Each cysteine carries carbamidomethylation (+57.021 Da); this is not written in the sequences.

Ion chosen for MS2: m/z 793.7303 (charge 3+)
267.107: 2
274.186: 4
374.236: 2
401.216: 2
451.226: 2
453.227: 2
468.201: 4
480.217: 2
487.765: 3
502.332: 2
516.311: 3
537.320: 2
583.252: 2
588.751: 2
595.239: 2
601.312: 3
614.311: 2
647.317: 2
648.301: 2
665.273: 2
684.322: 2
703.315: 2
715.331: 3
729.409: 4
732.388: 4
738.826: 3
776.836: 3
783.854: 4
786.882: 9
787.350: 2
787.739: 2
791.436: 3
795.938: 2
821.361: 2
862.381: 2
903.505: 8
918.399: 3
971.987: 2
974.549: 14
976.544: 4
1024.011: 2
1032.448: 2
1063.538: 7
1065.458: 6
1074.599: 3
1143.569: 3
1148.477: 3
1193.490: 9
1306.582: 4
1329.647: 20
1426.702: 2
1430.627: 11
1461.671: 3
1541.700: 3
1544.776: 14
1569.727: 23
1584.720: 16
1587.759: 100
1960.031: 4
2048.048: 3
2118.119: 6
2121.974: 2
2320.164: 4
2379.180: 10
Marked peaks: y3 +NLK (374.236); y4 +K (502.332); y7 +LCQ (903.505); y8 +A (974.549); y9++ +V (537.320); y16 (1960.031); y18 +AS (2118.119); b7 (821.361); b8++ +N (468.201); b10 +EE (1193.490); b11 +L (1306.582); b12++ +V (703.315); b14-NH3++ (786.882); precursor-H2O+++ (787.739); precursor (2379.180)
Candidates, best first:
  CTASCLKNEELVALCQKNLK | 0.99
Modified residues: only the fixed ones
Monoisotopic mass: 2378.1756 Da
Share of listed intensity explained: 21%
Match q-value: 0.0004
Protein: Beta-defensin 15 (Defb15, Q8R2I5)
Organism: Mus musculus
Precursor neutral mass: 2378.169 Da
Stretches of unproven order: C1-T2, A3-S4, C5-K7, L14-Q16, N18-K20

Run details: The sample material stems from Mus musculus. Conditions of this sample: material: sperm from caudal epididymis; time: 8 weeks old; multiplexed genotypes: Tmem232 knockout and wild type. Peptides were produced with trypsin as the protease. Note that the instrument was timsTOF Pro. Fragment m/z values are singly charged equivalents where a charge could be assigned, and as recorded otherwise.